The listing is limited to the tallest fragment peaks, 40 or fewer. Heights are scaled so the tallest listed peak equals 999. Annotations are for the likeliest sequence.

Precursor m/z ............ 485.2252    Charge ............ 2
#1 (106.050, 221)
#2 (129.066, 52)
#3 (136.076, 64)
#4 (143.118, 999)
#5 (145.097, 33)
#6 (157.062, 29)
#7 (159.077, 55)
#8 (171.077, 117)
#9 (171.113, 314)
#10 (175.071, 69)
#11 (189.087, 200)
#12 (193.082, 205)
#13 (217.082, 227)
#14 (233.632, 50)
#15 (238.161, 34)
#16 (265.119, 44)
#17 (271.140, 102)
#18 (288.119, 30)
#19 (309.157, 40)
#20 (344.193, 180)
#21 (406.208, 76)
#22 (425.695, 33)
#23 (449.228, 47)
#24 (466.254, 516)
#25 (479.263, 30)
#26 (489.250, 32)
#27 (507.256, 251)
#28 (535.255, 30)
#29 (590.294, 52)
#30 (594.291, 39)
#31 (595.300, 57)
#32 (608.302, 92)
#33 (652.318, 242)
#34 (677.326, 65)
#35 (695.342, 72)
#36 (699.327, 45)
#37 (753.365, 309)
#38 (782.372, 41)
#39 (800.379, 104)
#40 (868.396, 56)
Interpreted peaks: 238.161 [y2 +GR[+6.0201]], 466.254 [y4 +PM], 233.632 [y4++], 595.300 [y5 +E], 652.318 [y6 +G], 753.365 [y7 +T], 868.396 [y8 +D], 217.082 [b2 +TD], 449.228 [y4-NH3], 425.695 [y8-H2O++], 189.087 [a2], 288.119 [internal TGE]
Candidates:
1) TDTGEPMGR[+6.0201] - 99%
Mods: a heavy SILAC label on R9
Molecular formula: C31[13C]6H62N12O16S
Monoisotopic mass: 968.4329 Da
Matched intensity: 34%
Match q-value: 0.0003
Protein match: Heat shock protein HSP 90-alpha (HSP90AA1, P07900)
Location: 174-182
Taxon: Homo sapiens
Neutral mass: 968.436 Da
Order not shown by the fragments: P6-M7, G8-R9

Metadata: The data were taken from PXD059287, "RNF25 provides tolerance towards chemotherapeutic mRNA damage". Taxon: Homo sapiens. SILAC HAP1 lysates (RIPA, 500 mM NaCl, sonication) pooled 1:1:1, acetone precipitated, trypsin digested; diGly antibody or TiO2 enrichment, SCX fractionation, StageTips; nanoLC C18 55 cm, DDA top15 HCD on Orbitrap. Recorded for this sample: strain: HAP1; material: cells; dose: 5 µM; time: 4 hours; extract: diGly (ubiquitin remnant) peptide enrichment. The peptides result from digestion with trypsin. Instrument used: Q Exactive Plus. Fragmentation used: HCD.